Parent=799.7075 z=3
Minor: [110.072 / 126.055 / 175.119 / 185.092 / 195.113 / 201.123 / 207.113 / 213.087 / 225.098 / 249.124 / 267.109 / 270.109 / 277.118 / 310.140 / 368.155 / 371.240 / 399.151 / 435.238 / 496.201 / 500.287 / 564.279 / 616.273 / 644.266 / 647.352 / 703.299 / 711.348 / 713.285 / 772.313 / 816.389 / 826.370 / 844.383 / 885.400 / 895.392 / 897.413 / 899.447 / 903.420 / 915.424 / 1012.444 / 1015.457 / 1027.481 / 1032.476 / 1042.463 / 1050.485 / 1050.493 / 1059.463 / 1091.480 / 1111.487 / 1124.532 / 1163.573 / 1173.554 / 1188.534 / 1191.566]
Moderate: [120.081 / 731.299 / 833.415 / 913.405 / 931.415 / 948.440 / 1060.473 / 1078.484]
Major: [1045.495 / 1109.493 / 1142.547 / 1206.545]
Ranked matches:
#1 FETEHSISFIPPDGEFELM[+15.9949]R 99%
Modifications: oxidation on M19
Formula: C108H157N25O35S
Theoretical neutral mass: 2396.0995 Da
Matched intensity: 92%
Bonds covered: 14 of 19
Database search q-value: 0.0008
Measured neutral mass: 2396.101 Da
Labelled peaks: 110.072 imm H; 120.081 imm F; 175.119 y1; 185.092 PD-CO internal; 195.113 PP internal; 201.123 SI internal; 213.087 PD internal; 225.098 HS internal; 249.124 a2; 267.109 EH internal; 270.109 PDG internal; 277.118 b2; 310.140 PPD internal; 368.155 TEH internal; 371.240 y3-CH4SO; 399.151 PDGE internal; 435.238 y3; 496.201 PPDGE internal; 564.279 y4; 616.273 a5; 644.266 b5; 647.352 y5-CH4SO; 703.299 a6; 711.348 y5; 713.285 b6-H2O; 731.299 b6; 816.389 a7; 826.370 b7-H2O; 833.415 y7-CH4SO; 844.383 b7; 897.413 y7; 903.420 a8; 913.405 b8-H2O; 931.415 b8; 948.440 y8-CH4SO; 1012.444 y8; 1045.495 y9-CH4SO; 1050.485 a9; 1060.473 b9-H2O; 1078.484 b9; 1091.480 y9-H2O; 1109.493 y9; 1142.547 y10-CH4SO; 1163.573 a10; 1173.554 b10-H2O; 1188.534 y10-H2O; 1191.566 b10; 1206.545 y10

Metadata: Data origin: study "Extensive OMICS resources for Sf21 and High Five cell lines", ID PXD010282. The study covers Spodoptera frugiperda and Trichoplusia ni. Recorded for this sample: strain: Sf21; material: cells; extract: tryptic peptides, high pH reversed-phase prefractionated; method: MaxQuant Andromeda peak list, HCD FTMS. Digestion was done with trypsin. Where isotope peaks gave a fragment's charge, it was converted to its singly charged m/z.